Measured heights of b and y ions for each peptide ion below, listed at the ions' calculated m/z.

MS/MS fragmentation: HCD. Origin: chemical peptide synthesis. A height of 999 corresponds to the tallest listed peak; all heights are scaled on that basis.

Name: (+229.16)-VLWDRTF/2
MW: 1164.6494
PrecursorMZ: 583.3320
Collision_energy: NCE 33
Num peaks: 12
166.086 270 y1
267.134 290 y2
329.239 659 b1
423.235 999 y3
442.323 450 b2
450.269 859 b5^2
500.793 270 b6^2
538.262 80 y4
628.402 270 b3
724.341 240 y5
743.429 899 b4
837.425 500 y6

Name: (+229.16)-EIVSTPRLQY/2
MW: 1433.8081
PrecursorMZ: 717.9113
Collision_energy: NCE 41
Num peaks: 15
182.081 70 y1
310.140 30 y2
359.213 999 b1
472.297 669 b2
506.803 220 b7^2
571.365 509 b3
579.325 50 y4
627.374 50 b9^2
658.397 539 b4
676.378 330 y5
759.445 420 b5
777.425 70 y6
864.457 200 y7
963.526 270 y8
1076.610 340 y9

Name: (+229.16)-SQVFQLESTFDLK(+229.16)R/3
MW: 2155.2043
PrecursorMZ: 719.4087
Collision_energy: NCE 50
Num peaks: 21
175.119 460 y1
266.692 10 y2^2
317.202 400 b1
323.234 90 y3^2
380.748 20 y4^2
445.261 999 b2
532.377 30 y2
544.329 729 b3
645.461 160 y3
691.398 300 b4
760.488 20 y4
819.456 190 b5
907.556 20 y5
920.512 10 y13^2
932.540 20 b6
991.554 10 b13^2
1008.604 10 y6
1061.583 20 b7
1095.636 30 y7
1224.679 20 y8
1337.763 20 y9

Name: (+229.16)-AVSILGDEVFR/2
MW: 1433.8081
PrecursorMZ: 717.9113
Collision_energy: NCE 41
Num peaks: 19
175.119 859 y1
301.207 959 b1
322.187 180 y2
400.276 480 b2
421.256 360 y3
487.308 729 b3
550.298 999 y4
600.392 669 b4
665.325 60 y5
713.476 250 b5
722.347 140 y6
770.497 100 b6
835.431 150 y7
885.524 490 b7
948.515 90 y8
1014.567 270 b8
1035.547 230 y9
1113.635 40 b9
1134.615 170 y10

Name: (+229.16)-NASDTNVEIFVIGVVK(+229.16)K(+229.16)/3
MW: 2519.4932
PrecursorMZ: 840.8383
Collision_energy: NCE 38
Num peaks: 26
344.213 180 b1
367.270 20 y2^2
376.276 450 y1
415.250 160 b2
416.805 30 y3^2
466.339 10 y4^2
494.850 80 y5^2
502.282 130 b3
551.392 80 y6^2
600.926 60 y7^2
617.309 480 b4
674.460 50 y8^2
718.357 230 b5
733.534 240 y2
832.400 999 b6
832.602 220 y3
931.468 290 b7
931.670 70 y4
988.692 410 y5
1060.511 789 b8
1101.776 250 y6
1173.595 200 b9
1200.844 110 y7
1320.663 80 b10
1347.913 80 y8
1419.732 40 b11

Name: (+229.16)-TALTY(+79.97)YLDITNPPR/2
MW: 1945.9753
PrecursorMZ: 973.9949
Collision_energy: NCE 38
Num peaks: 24
175.119 400 y1
272.172 90 y2
331.218 549 b1
369.224 999 y3
402.255 729 b2
483.267 170 y4
515.339 519 b3
584.315 160 y5
616.387 280 b4
697.399 999 y6
812.426 150 y7
859.416 190 b5
925.510 370 y8
1022.480 160 b6
1088.573 120 y9
1135.564 110 b7
1250.591 320 b8
1331.603 70 y10
1363.675 50 b9
1432.651 120 y11
1545.735 100 y12
1578.765 50 b11
1616.772 70 y13
1675.818 20 b12

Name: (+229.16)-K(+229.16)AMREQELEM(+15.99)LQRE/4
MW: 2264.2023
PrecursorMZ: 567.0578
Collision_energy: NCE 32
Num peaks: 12
148.060 125 y1
358.888 125 b5^3
432.220 250 y3
444.588 500 b7^3
482.283 375 b8^3
525.297 999 b9^3
537.828 125 b5^2
545.304 375 y4
574.309 375 b10^3
666.379 125 b7^2
692.340 125 y5
787.442 125 b9^2

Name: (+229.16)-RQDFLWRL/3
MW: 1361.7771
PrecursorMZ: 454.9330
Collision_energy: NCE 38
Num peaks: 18
132.102 50 y1
193.639 90 b1^2
257.669 40 b2^2
288.203 40 y2
294.187 10 y4^2
315.182 999 b3^2
386.271 130 b1
388.716 160 b4^2
445.258 170 b5^2
474.282 370 y3
538.298 70 b6^2
587.366 150 y4
629.357 30 b3
734.435 210 y5
776.425 30 b4
849.462 20 y6
889.509 40 b5
977.520 20 y7